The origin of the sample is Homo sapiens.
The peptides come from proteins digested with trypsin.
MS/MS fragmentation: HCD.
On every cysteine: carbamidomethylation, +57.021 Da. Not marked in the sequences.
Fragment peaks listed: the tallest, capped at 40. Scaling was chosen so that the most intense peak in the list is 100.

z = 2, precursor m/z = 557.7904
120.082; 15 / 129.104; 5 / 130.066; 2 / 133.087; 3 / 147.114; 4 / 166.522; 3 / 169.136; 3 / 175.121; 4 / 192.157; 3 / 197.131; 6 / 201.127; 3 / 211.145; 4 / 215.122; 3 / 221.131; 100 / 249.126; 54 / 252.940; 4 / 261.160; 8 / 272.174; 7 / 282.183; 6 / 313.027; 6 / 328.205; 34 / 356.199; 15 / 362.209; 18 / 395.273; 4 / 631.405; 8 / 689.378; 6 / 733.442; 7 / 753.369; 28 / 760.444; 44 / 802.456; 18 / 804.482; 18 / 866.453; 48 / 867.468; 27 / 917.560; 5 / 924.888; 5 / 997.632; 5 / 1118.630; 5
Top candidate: TFLM(ox)MITNK (confidence 0.50) or TFLMM(ox)ITNK (confidence 0.50)
Localization is not certain.
From protein: Serpin A9 (SERPINA9, Q86WD7)
Location: 392-400
Measured neutral mass: 1113.566 Da
Peak assignments under the best match: 221.131 a(2); 249.126 b(2); 866.453 y(7); 753.369 b(6); 802.456 y(7)-CH4SO; 362.209 b(3); 120.082 Imm-F; 261.160 y(2); 689.378 b(6)-CH4SO; 129.104 y(1)-H2O; 147.114 y(1)